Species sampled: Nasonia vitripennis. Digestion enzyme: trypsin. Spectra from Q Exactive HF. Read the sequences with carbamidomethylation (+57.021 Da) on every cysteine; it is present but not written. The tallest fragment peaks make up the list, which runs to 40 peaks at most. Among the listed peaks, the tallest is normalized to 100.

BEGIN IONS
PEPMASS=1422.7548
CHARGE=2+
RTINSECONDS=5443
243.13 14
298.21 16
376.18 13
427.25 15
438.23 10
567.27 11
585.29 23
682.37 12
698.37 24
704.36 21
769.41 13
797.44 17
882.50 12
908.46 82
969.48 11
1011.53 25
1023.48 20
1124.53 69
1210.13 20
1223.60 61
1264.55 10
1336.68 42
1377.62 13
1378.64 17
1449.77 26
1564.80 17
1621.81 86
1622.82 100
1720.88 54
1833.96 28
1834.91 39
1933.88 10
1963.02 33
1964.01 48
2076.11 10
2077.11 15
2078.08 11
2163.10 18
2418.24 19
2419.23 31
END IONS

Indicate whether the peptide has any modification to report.
No modifications to list.

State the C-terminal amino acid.
R (arginine).

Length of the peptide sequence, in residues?
Peptide length = 28 residues.

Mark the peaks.
internal LE 243.13, b3 298.21, b4 427.25, internal PSASIE 585.29, b7 682.37, y7 704.36, b8 769.41, b9 882.50, y9 908.46, b10 1011.53, y10 1023.48, y11 1124.53, y12 1223.60, y13 1336.68, y14 1449.77, y15 1564.80, y16 1621.81, y16 iso1 1622.82, y17 1720.88, y18 1833.96, y19 1963.02, y19 iso1 1964.01, y21 2163.10, y24 2418.24, y24 iso1 2419.23

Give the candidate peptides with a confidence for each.
IALEPSASIEIVGDIIVTDGFGSQSGIR
Confidence: 99%

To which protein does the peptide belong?
Apolipophorins (100120378, A0A7M7G5E8), residues 850 to 877.

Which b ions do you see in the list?
b3, b4, b7, b8, b9 and b10.

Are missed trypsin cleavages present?
The peptide contains none.